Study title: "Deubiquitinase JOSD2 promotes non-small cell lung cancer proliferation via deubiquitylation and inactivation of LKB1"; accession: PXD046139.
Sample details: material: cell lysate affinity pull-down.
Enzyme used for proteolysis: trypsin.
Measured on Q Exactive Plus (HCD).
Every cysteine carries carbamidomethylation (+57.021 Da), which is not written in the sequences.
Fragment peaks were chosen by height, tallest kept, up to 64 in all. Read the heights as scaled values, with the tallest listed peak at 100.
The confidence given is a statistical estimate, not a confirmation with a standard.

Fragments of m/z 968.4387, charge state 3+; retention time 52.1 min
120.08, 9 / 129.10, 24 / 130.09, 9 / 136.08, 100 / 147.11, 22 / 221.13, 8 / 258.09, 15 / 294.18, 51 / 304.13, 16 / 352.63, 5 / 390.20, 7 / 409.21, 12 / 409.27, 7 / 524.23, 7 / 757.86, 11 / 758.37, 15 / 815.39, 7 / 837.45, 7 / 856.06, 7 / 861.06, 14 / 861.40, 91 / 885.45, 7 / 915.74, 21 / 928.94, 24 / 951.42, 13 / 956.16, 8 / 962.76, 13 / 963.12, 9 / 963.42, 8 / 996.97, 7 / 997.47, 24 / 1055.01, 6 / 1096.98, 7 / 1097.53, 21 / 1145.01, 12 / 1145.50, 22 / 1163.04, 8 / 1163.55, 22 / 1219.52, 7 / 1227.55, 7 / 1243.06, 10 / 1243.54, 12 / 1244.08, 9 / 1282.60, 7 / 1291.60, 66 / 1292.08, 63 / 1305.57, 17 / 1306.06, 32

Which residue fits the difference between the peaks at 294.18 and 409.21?
The match is aspartate (D): gap 115.03, residue mass 115.03.

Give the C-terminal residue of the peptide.
The residue is lysine (K).

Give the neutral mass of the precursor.
The expression (m/z − 1.00728) × 3 evaluates to 2902.294 Da.

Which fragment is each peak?
ion	m/z
Imm-F	120.08
y1-H2O	129.10
y1-NH3	130.09
Imm-Y	136.08
y1	147.11
int(PC)	258.09
y2	294.18
b3-H2O	304.13
y3	409.21
y4	524.23
y12++	757.86
y12++ iso1	758.37
y13++	815.39
y7	837.45
y22+++	861.40
y23+++	915.74
y16++	928.94
precursor-NH3+++	962.76
y17++	997.47
y19++	1097.53
y20++	1163.04
y21++	1243.06
y22-H2O++	1282.60
y22++	1291.60
b23++	1305.57

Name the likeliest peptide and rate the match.
ASYPCMSLHGGIDQYDRDSIIN[Deamidated]DFK [98%]